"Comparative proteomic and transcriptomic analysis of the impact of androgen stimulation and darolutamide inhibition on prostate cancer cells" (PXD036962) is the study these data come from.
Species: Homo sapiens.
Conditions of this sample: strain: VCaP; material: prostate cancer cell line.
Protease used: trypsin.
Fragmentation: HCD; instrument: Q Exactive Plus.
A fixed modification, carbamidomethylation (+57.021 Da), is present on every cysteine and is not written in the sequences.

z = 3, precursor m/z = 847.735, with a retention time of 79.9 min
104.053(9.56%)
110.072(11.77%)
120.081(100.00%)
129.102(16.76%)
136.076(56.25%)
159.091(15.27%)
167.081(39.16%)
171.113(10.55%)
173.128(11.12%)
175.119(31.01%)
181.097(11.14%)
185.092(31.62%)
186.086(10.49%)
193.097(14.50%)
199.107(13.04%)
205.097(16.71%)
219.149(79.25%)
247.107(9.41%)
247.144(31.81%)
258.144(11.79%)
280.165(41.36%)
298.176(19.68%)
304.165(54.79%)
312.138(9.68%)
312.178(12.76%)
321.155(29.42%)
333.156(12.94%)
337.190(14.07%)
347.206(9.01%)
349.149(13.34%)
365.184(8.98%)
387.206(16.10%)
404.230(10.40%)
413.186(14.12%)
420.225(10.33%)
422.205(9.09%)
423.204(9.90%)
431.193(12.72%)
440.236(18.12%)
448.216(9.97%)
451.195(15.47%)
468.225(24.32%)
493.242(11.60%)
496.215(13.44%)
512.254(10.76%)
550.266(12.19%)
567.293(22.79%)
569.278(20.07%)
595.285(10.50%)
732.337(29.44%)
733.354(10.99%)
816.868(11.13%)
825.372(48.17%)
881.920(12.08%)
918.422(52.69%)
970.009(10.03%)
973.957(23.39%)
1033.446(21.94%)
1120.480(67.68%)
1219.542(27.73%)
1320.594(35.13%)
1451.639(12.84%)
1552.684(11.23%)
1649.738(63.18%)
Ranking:
* VFGAGYPSLPTMTVSDWYEQHR	confident
Modifications: none; Chemical formula: C116H165N29O34S; Calculated monoisotopic mass: 2540.1794 Da; Share of listed intensity explained: 77%; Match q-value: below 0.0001; Organism: Homo sapiens
Fragment annotation: 120.081 imm(F) | 219.149 a2 | 1120.480 y8 | 1649.738 y13 | 136.076 imm(Y) | 304.165 b3 | 918.422 y6 | 825.372 y13++ | 280.165 int. PSL-H2O | 167.081 int. PS-H2O | 1320.594 y10 | 247.144 b2 | 185.092 int. PS | 175.119 y1 | 732.337 y5 | 1219.542 y9 | 973.957 y16++ | 567.293 a6 | 1033.446 y7 | 569.278 y4 | 298.176 int. PSL | 440.236 y3 | 205.097 int. FG | 159.091 imm(W) | 349.149 int. GAGY | 199.107 int. PT | 333.156 int. FGAG | 1451.639 y11 | 312.178 y2 | 431.193 int. PTMT | 881.920 y14++ | 110.072 imm(H) | 1552.684 y12 | 181.097 int. PT-H2O | 171.113 int. PT-CO | 595.285 b6 | 186.086 int. GAG | 104.053 imm(M)